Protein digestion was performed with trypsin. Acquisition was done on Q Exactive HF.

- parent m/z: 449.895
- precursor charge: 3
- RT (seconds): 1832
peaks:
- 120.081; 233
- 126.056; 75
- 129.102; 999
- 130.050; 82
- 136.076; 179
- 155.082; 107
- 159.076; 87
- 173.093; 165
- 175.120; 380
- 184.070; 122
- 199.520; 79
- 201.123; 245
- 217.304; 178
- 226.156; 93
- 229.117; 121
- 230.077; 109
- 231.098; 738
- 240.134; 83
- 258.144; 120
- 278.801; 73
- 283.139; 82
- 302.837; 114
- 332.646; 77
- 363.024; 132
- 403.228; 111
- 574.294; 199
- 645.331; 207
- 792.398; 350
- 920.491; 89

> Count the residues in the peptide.
The peptide has 12 residues.

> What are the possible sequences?
NDPTKFAGNVER
Reliability: 0.99

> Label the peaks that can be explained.
120.081 -> immonium F; 175.120 -> y1+; 230.077 -> b2+; 403.228 -> y3+; 574.294 -> y5+; 645.331 -> y6+; 792.398 -> y7+; 920.491 -> y8+

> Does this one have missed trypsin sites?
Cleavage did not occur after K5; the total is 1.